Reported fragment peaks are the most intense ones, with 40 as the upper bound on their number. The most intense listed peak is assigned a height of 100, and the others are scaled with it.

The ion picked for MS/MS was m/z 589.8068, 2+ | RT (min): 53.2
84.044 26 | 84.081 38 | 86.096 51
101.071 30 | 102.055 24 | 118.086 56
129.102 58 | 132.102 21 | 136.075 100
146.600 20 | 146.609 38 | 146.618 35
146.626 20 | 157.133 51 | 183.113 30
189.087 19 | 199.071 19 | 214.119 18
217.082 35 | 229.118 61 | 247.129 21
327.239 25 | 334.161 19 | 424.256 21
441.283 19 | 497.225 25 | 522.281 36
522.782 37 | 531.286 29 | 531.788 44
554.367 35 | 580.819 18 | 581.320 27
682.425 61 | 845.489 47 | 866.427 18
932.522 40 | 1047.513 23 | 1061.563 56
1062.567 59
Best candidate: ALQDVNDKYL
Confidence: low, 55%
Also possible: IAQEAQYKDL, very low, 10%; other, very low, 35%
Observed mass: 1177.599 Da
Peaks accounted for (best match): 84.044 [immonium Q-17] | 84.081 [immonium K-17] | 86.096 [immonium L/I] | 101.071 [immonium Q] | 132.102 [y1] | 136.075 [immonium Y] | 157.133 [a2] | 866.427 [y7] | 1047.513 [b9]
Apparently also in the isolation window: KVVNLQYSEV, 2+, precursor 589.82. Ions: 118.086 [y1] | 247.129 [y2] | 327.239 [b3] | 334.161 [y3] | 441.283 [b4] | 497.225 [y4] | 554.367 [b5] | 682.425 [b6] | 845.489 [b7] | 932.522 [b8] | 1061.563 [b9]

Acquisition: The sample was sourced from Homo sapiens. Sample details: run type: fraction series; strain: SK-N-MC expressing HLA-A*02:01; material: cells; health: Ewing sarcoma; treatment: interferon gamma; dose: 100 IU/mL; time: 24 h; extract: HLA class I peptides (bb7.2 immunoprecipitation); fraction: 7. The experiment did not involve protease digestion of the sample. Spectra from Orbitrap Fusion, fragmentation method HCD.